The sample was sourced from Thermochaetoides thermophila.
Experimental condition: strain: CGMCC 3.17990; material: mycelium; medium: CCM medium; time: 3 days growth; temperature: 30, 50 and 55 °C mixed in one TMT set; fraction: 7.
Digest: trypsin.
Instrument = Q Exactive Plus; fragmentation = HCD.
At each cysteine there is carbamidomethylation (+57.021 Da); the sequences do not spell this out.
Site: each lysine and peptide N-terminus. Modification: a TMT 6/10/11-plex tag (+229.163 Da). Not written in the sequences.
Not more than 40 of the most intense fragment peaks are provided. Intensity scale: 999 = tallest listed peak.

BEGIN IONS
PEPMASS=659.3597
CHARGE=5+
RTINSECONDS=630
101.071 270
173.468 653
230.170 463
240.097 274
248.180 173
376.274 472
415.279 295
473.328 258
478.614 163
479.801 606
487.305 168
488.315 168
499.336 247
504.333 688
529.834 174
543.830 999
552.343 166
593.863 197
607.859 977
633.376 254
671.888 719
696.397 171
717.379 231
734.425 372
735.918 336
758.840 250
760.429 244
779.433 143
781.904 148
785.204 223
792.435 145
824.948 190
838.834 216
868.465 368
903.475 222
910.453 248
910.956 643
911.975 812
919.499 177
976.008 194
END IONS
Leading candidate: KLEEQQQQSSEQKDGQTEQK
Match confidence: 99%
PTMs: only the fixed ones | Elemental formula: C127[13C]16H238N34[15N]4O49 | Calculated monoisotopic mass: 3291.7718 Da | Precursor mass error: -2.9 ppm | Share of listed intensity explained: 65% | Bonds covered: 15 of 19 | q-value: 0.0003 | Protein match: Putative chromatin structure remodeling complex protein (CTHT_0037900, G0S882) | Protein positions: 441-460 | Protein's organism: Chaetomium thermophilum | Measured neutral mass: 3291.762 Da | Stretches of unproven order: K1-E3, K13-D14, G15-Q16
Fragment assignments:
101.071: imm(Q)
230.170: intact tag
376.274: y_1
415.279: b_3(2+)
479.801: b_4(2+)
487.305: y_2-NH3
504.333: y_2
543.830: b_5(2+)
607.859: b_6(2+)
633.376: y_3
671.888: b_7(2+)
696.397: y_8(2+)
734.425: y_4
735.918: b_8(2+)
760.429: y_9(2+)
779.433: b_9(2+)
824.948: y_10(2+)
868.465: y_11(2+)
911.975: y_12(2+)
919.499: y_6
976.008: y_13(2+)